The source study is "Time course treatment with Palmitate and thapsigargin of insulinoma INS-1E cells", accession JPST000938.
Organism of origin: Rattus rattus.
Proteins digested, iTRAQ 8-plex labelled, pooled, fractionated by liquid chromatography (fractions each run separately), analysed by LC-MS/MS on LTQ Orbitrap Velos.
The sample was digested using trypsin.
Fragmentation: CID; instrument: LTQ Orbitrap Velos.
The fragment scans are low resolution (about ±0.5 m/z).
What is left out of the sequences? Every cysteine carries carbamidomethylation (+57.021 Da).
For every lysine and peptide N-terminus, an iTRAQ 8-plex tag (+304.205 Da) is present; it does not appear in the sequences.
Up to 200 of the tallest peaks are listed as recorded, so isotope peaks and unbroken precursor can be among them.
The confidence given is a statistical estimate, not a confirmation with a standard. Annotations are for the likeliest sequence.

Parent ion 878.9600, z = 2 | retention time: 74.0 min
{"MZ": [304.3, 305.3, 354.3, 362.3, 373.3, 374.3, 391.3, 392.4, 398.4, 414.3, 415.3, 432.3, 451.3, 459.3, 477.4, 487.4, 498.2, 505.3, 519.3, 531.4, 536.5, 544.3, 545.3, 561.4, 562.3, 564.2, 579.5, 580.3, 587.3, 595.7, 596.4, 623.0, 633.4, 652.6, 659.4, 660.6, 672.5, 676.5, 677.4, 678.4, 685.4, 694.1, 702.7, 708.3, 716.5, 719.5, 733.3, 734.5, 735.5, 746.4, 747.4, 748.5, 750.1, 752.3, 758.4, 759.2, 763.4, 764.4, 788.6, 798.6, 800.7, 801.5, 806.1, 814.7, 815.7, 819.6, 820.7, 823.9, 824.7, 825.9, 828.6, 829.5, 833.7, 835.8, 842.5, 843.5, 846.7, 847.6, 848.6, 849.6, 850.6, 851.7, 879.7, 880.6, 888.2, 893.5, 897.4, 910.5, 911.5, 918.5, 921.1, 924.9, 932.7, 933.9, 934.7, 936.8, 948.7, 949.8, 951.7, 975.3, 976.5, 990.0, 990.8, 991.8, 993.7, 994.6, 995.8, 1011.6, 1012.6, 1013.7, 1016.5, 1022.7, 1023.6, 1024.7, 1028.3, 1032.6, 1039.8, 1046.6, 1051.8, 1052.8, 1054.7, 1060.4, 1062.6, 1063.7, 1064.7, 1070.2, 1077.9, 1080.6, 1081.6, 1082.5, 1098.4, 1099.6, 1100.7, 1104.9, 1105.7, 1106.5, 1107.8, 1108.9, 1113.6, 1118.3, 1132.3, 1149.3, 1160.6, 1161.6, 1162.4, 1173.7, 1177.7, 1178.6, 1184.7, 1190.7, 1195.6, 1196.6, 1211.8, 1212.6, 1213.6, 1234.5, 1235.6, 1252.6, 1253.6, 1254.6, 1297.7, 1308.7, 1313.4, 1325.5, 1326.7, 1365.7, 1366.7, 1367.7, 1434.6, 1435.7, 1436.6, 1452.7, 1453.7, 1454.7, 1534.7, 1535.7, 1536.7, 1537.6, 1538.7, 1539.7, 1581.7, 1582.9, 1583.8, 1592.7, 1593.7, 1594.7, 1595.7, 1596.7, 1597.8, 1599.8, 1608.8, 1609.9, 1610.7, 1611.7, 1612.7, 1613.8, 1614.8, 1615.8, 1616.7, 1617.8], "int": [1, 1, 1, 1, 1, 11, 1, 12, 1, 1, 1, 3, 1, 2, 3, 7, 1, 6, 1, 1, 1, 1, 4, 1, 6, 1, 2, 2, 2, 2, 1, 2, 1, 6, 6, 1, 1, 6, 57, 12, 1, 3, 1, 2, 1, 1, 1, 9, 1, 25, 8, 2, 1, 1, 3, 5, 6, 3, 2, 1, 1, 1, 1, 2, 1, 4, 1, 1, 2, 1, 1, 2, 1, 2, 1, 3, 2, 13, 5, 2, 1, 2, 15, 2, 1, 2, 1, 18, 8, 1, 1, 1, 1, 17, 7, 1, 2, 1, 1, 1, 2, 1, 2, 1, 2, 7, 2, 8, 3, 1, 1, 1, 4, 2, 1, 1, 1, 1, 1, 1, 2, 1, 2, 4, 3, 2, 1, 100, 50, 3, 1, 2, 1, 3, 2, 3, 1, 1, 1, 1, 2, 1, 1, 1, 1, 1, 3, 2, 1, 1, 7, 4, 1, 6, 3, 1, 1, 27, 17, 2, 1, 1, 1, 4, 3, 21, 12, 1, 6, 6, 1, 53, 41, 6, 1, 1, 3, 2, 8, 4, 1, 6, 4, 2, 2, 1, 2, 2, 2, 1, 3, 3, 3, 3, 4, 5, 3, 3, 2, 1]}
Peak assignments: 432.3 = y3, 545.3 = y4, 763.4 = y5, 910.5 = y6, 1023.6 = y7, 1080.6 = y8, 1195.6 = y9, 1252.6 = y10, 1365.7 = y11, 392.4 = b1, 505.3 = b2, 562.3 = b3, 677.4 = b4, 734.5 = b5, 847.6 = b6, 994.6 = b7, 1212.6 = b8, 1582.9 = b11, 746.4 = y5-NH3, 893.5 = y6-NH3, 1177.7 = y9-H2O, 487.4 = b2-H2O, 659.4 = b4-H2O, 829.5 = b6-H2O, 477.4 = a2, 819.6 = a6, 660.6 = b4-H2O isotope, 678.4 = b4 isotope, 735.5 = b5 isotope, 747.4 = y5-NH3 isotope, 764.4 = y5 isotope, 848.6 = b6 isotope, 911.5 = y6 isotope, 995.8 = b7 isotope, 1024.7 = y7 isotope, 1081.6 = y8 isotope, 1178.6 = y9-H2O isotope, 1196.6 = y9 isotope, 1213.6 = b8 isotope, 1253.6 = y10 isotope, 1366.7 = y11 isotope, 1583.8 = b11 isotope
Proposed peptide: SLGDGIFW(diox)IQER
Probability correct: 0.90
Modified residues: dioxidation on W8
Elemental formula: C72[13C]7H121N20[15N]O24
Precursor error: -2.5 ppm
Bond coverage: 10 of 11
Protein match: Acyl-coenzyme A thioesterase MBLAC2 (Mblac2, D4A249)
Observed mass: 1755.905 Da